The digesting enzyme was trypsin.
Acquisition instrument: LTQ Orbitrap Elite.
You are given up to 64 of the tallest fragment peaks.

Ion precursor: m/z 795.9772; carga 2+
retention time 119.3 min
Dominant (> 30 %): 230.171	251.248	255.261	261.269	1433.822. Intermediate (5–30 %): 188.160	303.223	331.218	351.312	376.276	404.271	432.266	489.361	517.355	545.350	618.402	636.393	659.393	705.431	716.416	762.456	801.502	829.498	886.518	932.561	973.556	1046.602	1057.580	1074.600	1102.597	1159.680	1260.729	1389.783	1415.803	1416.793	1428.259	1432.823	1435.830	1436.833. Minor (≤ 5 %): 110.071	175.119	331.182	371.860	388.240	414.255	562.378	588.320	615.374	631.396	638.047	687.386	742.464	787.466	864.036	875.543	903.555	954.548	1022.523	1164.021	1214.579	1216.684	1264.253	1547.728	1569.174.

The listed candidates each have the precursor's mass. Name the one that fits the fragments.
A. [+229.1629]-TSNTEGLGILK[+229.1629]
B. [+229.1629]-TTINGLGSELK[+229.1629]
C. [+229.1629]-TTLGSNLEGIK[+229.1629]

B, sequence [+229.1629]-TTINGLGSELK[+229.1629]. Matching the b and y ions to the spectrum gives 5 for A, 19 for B and 9 for C.

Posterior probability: 99%
Fragment matches: whole tag (230.171); a1 (303.223); b1 (331.218); y1 (376.276); a2 (404.271); b2-H2O (414.255); b2 (432.266); y2 (489.361); a3 (517.355); b3 (545.350); y3 (618.402); a4 (631.396); b4 (659.393); y4 (705.431); b5 (716.416); y5 (762.456); parent-NH3(2+) (787.466); a6 (801.502); b6 (829.498); y6 (875.543); b7 (886.518); y7 (932.561); b8 (973.556); y8 (1046.602); a9 (1074.600); b9 (1102.597); y9 (1159.680); y10 (1260.729)